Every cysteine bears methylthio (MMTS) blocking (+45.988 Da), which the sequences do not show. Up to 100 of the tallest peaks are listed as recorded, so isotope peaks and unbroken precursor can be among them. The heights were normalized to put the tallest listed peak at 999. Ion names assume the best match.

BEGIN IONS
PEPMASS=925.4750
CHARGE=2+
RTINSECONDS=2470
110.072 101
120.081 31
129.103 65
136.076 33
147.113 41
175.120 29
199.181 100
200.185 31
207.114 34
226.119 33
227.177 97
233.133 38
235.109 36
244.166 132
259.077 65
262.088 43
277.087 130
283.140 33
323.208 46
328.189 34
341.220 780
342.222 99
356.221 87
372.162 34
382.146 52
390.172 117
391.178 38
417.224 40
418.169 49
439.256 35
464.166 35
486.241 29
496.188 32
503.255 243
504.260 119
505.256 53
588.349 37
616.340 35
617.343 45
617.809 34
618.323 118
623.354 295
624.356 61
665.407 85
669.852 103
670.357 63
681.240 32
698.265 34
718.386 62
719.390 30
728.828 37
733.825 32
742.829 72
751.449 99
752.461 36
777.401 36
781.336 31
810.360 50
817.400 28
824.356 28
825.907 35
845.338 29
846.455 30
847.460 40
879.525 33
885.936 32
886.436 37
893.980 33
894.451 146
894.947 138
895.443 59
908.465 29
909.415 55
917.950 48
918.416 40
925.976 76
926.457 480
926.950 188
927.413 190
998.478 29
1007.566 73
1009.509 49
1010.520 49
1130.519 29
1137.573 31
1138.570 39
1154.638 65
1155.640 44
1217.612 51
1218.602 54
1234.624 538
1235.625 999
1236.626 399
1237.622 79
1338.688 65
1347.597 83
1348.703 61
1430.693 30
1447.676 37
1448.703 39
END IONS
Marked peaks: y1 175.120, y3 417.224, y5 617.343, y6 718.386, y7 846.455, y8 1009.509, y8++ 505.256, y9 1137.573, y10 1234.624, y10++ 617.809, b2 227.177, b3 356.221, b4 503.255, b5 616.340, y10-NH3 1217.612, b4-CH4SO 439.256, a2 199.181, a5 588.349, internal IEM[Oxidation]-H2O 372.162, internal IEM[Oxidation] 390.172, internal M[Oxidation]IPQ 486.241, immonium Y 136.076, a2 13C 200.185, internal IEM[Oxidation] 13C 391.178, b4 13C 504.260, y6 13C 719.390, y8 13C 1010.520, y9 13C 1138.570
Leading candidate: IIEM[Oxidation]IPQYQTSIQNR [0.99]
PTMs: oxidation on M4; Chemical formula: C80H132N22O26S; Monoisotopic mass: 1848.9404 Da; Error: -2.7 ppm; Matched intensity: 23%; Cleavages seen: 11 of 14; Protein: Serine--tRNA ligase, mitochondrial (DIA4, P38705); Protein's organism: Saccharomyces cerevisiae; Measured neutral mass: 1848.935 Da; Stretches of unproven order: S11-I12, Q13-N14

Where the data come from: Sampled organism(s): Saccharomyces cerevisiae. Sample details: material: mitochondria; method: Orbitrap Exploris 480, DDA positive mode. Protein cleavage by trypsin.